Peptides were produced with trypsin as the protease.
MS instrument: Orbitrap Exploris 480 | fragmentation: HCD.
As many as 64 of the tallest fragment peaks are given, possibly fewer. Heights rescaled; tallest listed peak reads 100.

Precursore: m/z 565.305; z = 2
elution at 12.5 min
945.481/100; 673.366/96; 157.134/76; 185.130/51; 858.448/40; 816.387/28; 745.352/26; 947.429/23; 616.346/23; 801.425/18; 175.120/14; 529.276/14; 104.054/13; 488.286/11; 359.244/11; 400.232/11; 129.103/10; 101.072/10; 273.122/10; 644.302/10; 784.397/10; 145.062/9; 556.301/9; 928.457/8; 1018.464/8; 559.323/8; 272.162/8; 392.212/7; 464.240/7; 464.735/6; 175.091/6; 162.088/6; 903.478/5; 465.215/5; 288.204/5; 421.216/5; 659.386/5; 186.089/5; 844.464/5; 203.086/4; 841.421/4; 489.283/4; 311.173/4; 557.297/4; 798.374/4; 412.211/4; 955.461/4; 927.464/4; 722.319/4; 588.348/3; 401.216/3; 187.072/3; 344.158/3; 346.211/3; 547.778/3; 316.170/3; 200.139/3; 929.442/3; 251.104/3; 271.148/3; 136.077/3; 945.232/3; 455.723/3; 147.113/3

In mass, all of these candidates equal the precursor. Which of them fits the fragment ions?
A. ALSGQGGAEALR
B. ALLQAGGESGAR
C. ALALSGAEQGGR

(A)
b and y ions matched to peaks: 13 for A, 3 for B and 3 for C.

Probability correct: 0.99
Peak annotations:
101.07  immonium Q
145.06  internal SG
157.13  a2
175.12  y1
185.13  b2
186.09  internal GQ
272.16  b3
273.12  internal SGQ
288.20  y2
311.17  b4-H2O
359.24  y3
392.21  y8-H2O++
401.22  y8++
421.22  y9-NH3++
464.24  y10-H2O++
464.74  y10-NH3++
488.29  y4
556.30  p-H2O++
559.32  y5
616.35  y6
673.37  y7
784.40  y8-NH3
801.43  y8
841.42  y9-NH3
858.45  y9
927.46  y10-H2O
928.46  y10-NH3
945.48  y10
Apparently also in the isolation window: LAMATDEPQR, 2+, precursor 566.28. Ions: b3 316.17, y3 400.23, y4 529.28, y5 644.30, y6 745.35, y7 816.39, y8 947.43, y9 1018.46